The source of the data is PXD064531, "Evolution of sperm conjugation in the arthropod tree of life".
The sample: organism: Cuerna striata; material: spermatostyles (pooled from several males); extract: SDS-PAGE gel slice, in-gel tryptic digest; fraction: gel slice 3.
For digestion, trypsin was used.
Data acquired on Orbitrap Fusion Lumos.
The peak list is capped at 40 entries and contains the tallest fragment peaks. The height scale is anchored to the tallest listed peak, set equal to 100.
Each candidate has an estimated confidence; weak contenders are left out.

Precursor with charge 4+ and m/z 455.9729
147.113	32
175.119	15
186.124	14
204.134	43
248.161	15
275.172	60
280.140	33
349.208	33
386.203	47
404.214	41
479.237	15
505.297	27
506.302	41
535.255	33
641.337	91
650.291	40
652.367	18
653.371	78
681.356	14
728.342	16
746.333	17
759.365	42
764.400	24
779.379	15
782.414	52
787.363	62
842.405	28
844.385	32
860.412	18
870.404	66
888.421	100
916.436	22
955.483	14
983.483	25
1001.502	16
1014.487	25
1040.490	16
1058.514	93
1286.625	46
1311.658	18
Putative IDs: {"AAHAQGNHTIGLDMEAGK": "99%"}
Matched intensity: 48%
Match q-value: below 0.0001
Source protein: T-complex protein 1 subunit beta (g.11956, A0A1B6GB87)
Location: 466-483
Stretches of unproven order: A1-H3, A4-Q5, G6-H8, T9-I10, L12-D13
Peaks accounted for: {"y1": 147.113, "y2": 204.134, "y3": 275.172, "y4": 404.214, "y5": 535.255, "b3": 280.140, "b5": 479.237, "b8": 787.363, "b10": 1001.502, "b11": 1058.514, "b13": 1286.625, "y2-H2O": 186.124, "y4-H2O": 386.203, "y7-NH3": 746.333, "b9-H2O": 870.404, "b10-H2O": 983.483, "a8": 759.365}